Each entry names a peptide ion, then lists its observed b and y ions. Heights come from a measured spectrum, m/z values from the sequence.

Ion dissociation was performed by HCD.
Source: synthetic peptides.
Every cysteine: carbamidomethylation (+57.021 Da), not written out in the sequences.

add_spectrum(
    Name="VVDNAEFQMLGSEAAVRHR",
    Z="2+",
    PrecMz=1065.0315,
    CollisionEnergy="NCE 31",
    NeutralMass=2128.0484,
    mz_values=[175.119, 312.178, 709.422, 751.388, 851.428, 908.450, 965.963, 982.518],
    intensity_values=[32, 11, 11, 21, 5, 100, 11, 5],
    ann=["y1", "y2", "y6", "y13(2+)", "y15(2+)", "y16(2+)", "y17(2+)", "y9"]
)

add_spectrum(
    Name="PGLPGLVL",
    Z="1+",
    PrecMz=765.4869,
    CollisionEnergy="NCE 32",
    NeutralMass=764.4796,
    mz_values=[155.081, 231.170, 268.166, 365.218, 422.240, 498.329, 535.324, 611.413, 634.392],
    intensity_values=[27, 3, 98, 6, 21, 100, 46, 6, 30],
    ann=["b2", "y2", "b3", "b4", "b5", "y5", "b6", "y6", "b7"]
)

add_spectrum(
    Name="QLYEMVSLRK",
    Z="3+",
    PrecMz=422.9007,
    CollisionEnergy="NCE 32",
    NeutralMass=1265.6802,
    mz_values=[147.113, 242.150, 252.169, 301.703, 303.214, 367.223, 405.213, 416.298, 431.744, 503.330, 513.276, 534.256, 602.398, 733.439, 862.482],
    intensity_values=[8, 4, 9, 6, 5, 8, 4, 11, 6, 100, 8, 4, 44, 29, 11],
    ann=["y1", "b2", "y4(2+)", "y5(2+)", "y2", "y6(2+)", "b3", "y3", "y7(2+)", "y4", "y8(2+)", "b4", "y5", "y6", "y7"]
)

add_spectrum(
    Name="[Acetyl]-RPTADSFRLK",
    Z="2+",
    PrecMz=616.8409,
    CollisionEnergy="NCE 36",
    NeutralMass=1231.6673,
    mz_values=[147.113, 199.119, 260.197, 397.219, 416.298, 468.257, 469.259, 487.246, 517.785, 543.788, 563.366, 583.283, 650.398, 670.315, 765.425, 817.384, 836.462, 937.510, 1034.563],
    intensity_values=[6, 100, 6, 1, 2, 2, 3, 32, 19, 5, 2, 49, 45, 9, 7, 6, 11, 10, 49],
    ann=["y1", "b1", "y2", "b3", "y3", "b4", "y8(2+)", "b8(2+)", "y9(2+)", "b9(2+)", "y4", "b5", "y5", "b6", "y6", "b7", "y7", "y8", "y9"]
)